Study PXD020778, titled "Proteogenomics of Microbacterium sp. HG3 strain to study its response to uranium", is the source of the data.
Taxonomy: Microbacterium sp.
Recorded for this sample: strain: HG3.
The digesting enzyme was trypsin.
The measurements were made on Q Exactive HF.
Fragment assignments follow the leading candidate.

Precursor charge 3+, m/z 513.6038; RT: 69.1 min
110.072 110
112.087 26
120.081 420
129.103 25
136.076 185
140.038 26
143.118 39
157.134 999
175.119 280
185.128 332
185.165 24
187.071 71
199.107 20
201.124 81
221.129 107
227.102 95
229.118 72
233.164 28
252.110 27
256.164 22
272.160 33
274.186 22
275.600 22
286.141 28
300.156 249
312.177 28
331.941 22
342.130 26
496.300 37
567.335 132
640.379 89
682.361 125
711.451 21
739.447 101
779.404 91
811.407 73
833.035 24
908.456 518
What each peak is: [(175.119, "y1 +R"), (312.177, "y2 +H"), (496.300, "y4 +AL"), (567.335, "y5 +A"), (682.361, "y6 +D"), (811.407, "y7 +E"), (908.456, "y8 +P"), (185.128, "b2 +AI"), (256.164, "b3 +A"), (157.134, "a2"), (187.071, "int. AD"), (199.107, "int. PE-CO"), (201.124, "int. DL-CO"), (227.102, "int. PE"), (229.118, "int. DL"), (300.156, "int. IAD"), (342.130, "int. PED"), (110.072, "immonium H"), (112.087, "immonium R-NH3"), (120.081, "immonium F")]
Likeliest peptide: AIADLFPEDAALHR
Estimated probability: 99%
Mods: none
Formula: C69H107N19O21
Intensity explained: 80%
Bond coverage: 9 of 13
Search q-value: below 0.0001
Precursor neutral mass: 1537.790 Da
Stretches of unproven order: A1-I2, D4-F6, A11-L12